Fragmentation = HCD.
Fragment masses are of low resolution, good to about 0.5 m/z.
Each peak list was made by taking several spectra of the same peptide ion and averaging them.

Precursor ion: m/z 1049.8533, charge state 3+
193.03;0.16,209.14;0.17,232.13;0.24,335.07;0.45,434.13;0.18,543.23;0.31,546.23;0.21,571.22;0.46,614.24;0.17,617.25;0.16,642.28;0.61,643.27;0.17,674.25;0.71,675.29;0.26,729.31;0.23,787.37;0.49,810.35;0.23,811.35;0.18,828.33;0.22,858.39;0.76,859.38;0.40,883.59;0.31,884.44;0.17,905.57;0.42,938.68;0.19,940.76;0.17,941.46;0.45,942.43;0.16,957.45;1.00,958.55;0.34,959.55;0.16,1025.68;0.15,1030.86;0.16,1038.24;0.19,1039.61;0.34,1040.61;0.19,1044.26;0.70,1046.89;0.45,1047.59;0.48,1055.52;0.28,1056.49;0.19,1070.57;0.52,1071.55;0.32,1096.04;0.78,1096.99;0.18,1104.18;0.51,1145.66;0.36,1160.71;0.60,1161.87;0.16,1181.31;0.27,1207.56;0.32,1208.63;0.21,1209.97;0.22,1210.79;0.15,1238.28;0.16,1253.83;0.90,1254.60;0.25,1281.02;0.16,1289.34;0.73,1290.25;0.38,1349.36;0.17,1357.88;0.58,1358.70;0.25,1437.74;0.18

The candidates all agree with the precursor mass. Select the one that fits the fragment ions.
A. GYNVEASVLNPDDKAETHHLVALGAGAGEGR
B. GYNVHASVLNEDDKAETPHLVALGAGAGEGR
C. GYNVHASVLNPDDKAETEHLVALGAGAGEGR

C, which is GYNVHASVLNPDDKAETEHLVALGAGAGEGR. How many b and y ions does each candidate match? 18 for A, 29 for B and 32 for C.

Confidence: secure
Peaks accounted for: 957.45 (y11), 1253.83 (y25++), 1096.04 (b20++), 858.39 (y10), 1289.34 (y26++), 674.25 (y8), 642.28 (b6), 1160.71 (y23++), 1357.88 (y27++), 1070.57 (y12), 1104.18 (y22++), 787.37 (y9), 571.22 (b5), 1046.89 (y21++), 941.46 (b9), 335.07 (b3), 905.57 (y27+++), 859.38 (y10 M+1), 1145.66 (b21++), 958.55 (y11 M+1), 1039.61 (b19++), 1207.56 (y13), 1071.55 (y12 M+1), 883.59 (y18++), 1055.52 (b10), 1181.31 (b22++), 675.29 (y8 M+1), 232.13 (y2), 810.35 (b8-H2O or y17-H2O++), 729.31 (b7), 1209.97 (y24++), 828.33 (b8), 546.23 (y6), 1208.63 (y13 M+1), 938.68 (y28+++), 1056.49 (b10 M+1), 434.13 (b4), 1437.74 (y15), 614.24 (a6), 643.27 (b6 M+1), 940.76 (y19++), 942.43 (b9 M+1), 617.25 (y7), 193.03 (a2)